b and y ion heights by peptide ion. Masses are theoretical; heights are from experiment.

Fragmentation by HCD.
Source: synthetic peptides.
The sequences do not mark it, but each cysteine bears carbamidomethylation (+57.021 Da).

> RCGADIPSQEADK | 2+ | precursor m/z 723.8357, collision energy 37
147.113 17 y_1+
262.140 26 y_2+
317.139 1 b_2+
333.177 19 y_3+
337.158 1 b_6++
374.160 1 b_3+
385.684 3 b_7++
445.198 4 b_4+
462.219 9 y_4+
560.225 100 b_5+
590.278 2 y_5+
673.309 65 b_6+
677.310 4 y_6+
770.361 1 b_7+
774.363 15 y_7+
857.393 10 b_8+
887.447 6 y_8+
985.452 11 b_9+
1114.495 14 b_10+
1185.532 5 b_11+
1300.559 10 b_12+

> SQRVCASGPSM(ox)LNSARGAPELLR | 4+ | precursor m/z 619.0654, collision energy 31
175.119 15 y_1+
216.098 8 b_2+
314.195 3 y_5++
316.153 13 b_5++
351.671 10 b_6++
372.199 12 b_3+
401.287 4 y_3+
423.698 8 b_8++
456.275 3 y_8++
471.267 12 b_4+
472.224 4 b_9++
491.793 4 y_9++
535.309 16 y_10++
543.291 100 y_15+++
562.298 25 y_16+++
592.331 61 y_11++
627.382 14 y_5+
631.298 19 b_5+
648.873 76 y_12++
702.335 29 b_6+
722.390 42 y_13++
753.388 11 y_21+++
755.441 6 y_7+
765.906 75 y_14++
789.367 36 b_7+
796.074 4 y_22+++
814.433 68 y_15++
842.944 43 y_16++
846.389 80 b_8+
886.460 30 y_17++
921.978 5 y_18++

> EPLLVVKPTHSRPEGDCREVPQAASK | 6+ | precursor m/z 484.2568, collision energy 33
147.113 32 y_1+
153.095 2 y_3++
188.613 2 y_4++
234.145 61 y_2+
301.169 8 y_6++
305.182 41 y_3+
376.219 48 y_4+
453.270 2 b_12+++
453.271 2 b_4+
504.278 5 y_5+
573.290 59 y_10++
596.288 10 y_16+++
601.330 9 y_6+
641.974 11 y_17+++
675.657 7 y_18+++
708.008 100 y_19+++
750.706 23 y_20+++
767.399 2 b_20+++
772.362 4 y_14++
783.729 9 y_21+++
799.750 4 b_21+++
1061.508 3 y_19++

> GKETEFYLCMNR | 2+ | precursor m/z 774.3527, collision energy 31
175.119 48 y_1+
186.124 91 b_2+
289.162 12 y_2+
315.166 49 b_3+
416.214 15 b_4+
420.202 16 y_3+
545.257 17 b_5+
580.233 40 y_4+
692.325 15 b_6+
693.317 85 y_5+
855.388 9 b_7+
856.380 86 y_6+
1003.449 100 y_7+
1132.491 74 y_8+
1233.539 84 y_9+
1362.582 65 y_10+

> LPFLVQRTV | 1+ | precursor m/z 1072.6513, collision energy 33
211.144 14 b_2+
219.134 2 y_2+
358.213 100 b_3+
375.235 10 y_3+
471.297 47 b_4+
503.294 11 y_4+
570.365 33 b_5+
602.362 8 y_5+
698.424 20 b_6+
715.446 11 y_6+
854.525 33 b_7+
862.515 7 y_7+
955.572 13 b_8+
959.567 5 y_8+

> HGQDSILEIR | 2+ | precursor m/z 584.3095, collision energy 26
175.119 12 y_1+
195.088 55 b_2+
288.203 62 y_2+
323.146 9 b_3+
417.246 6 y_3+
438.173 24 b_4+
440.712 3 b_8++
525.205 4 b_5+
530.330 8 y_4+
638.289 8 b_6+
643.414 5 y_5+
730.446 29 y_6+
751.373 7 b_7+
845.473 28 y_7+
880.416 49 b_8+
973.531 54 y_8+
993.500 9 b_9+
1030.553 100 y_9+

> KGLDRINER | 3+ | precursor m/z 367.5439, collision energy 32
175.119 17 y_1+
304.162 2 y_2+
344.198 16 y_5++
401.712 4 y_6++
418.204 7 y_3+
458.254 8 y_7++
486.765 100 y_8++
531.289 10 y_4+
687.390 1 y_5+

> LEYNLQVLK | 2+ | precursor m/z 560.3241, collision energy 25
147.113 7 y_1+
243.134 56 b_2+
260.197 6 y_2+
359.265 5 y_3+
406.197 3 b_3+
439.261 8 y_7++
487.324 9 y_4+
503.782 1 y_8++
520.240 2 b_4+
600.408 9 y_5+
633.324 2 b_5+
714.451 17 y_6+
761.383 1 b_6+
860.451 3 b_7+
877.514 100 y_7+
973.535 1 b_8+
1006.557 21 y_8+

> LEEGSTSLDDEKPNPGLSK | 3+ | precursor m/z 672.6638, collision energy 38
147.113 17 y_1+
234.145 49 y_2+
243.134 78 b_2+
347.229 9 y_3+
356.703 1 y_7++
372.177 3 b_3+
404.250 9 y_4+
420.751 3 y_8++
429.198 1 b_4+
501.303 100 y_5+
542.785 4 y_10++
600.299 10 y_11++
615.346 9 y_6+
656.841 7 y_12++
700.357 13 y_13++
712.399 85 y_7+
750.881 6 y_14++
794.397 2 y_15++
822.907 4 y_16++
840.494 16 y_8+
887.429 3 y_17++
969.536 13 y_9+
1084.563 11 y_10+
1199.590 24 y_11+
1312.674 8 y_12+
1399.706 8 y_13+
1500.754 2 y_14+

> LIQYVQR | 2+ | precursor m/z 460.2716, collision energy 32
175.119 19 y_1+
227.175 16 b_2+
303.178 12 y_2+
347.188 2 y_5++
355.234 5 b_3+
402.246 13 y_3+
518.297 1 b_4+
565.309 45 y_4+
693.368 100 y_5+
806.452 9 y_6+